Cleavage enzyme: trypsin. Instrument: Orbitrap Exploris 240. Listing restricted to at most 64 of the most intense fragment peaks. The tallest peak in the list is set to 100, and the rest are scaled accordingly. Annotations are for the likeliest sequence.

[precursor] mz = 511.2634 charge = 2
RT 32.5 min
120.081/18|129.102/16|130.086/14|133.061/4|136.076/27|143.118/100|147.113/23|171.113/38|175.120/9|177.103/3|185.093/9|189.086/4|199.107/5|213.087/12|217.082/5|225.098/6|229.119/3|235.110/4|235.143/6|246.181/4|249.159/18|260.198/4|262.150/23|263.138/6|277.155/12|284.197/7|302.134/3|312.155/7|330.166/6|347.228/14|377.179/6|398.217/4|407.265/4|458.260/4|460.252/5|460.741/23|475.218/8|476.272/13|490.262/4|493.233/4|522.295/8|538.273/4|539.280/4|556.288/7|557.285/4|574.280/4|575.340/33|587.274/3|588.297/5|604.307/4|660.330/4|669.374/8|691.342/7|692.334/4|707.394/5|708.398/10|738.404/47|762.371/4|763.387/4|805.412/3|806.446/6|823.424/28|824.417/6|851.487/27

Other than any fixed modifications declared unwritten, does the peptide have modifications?
Yes; deamidation on N6.

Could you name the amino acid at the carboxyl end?
Lysine, K.

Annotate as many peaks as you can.
147.11: y1
260.20: y2
407.27: y3
522.30: y4
708.40: y6
823.42: y7
460.74: y8++
199.11: b2
129.10: y1-H2O
130.09: y1-NH3
805.41: y7-H2O
171.11: a2
302.13: internal-DSV
120.08: immonium F

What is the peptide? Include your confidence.
TPDSVN[Deamidated]FLK (confidence 99%)

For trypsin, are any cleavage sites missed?
No, none.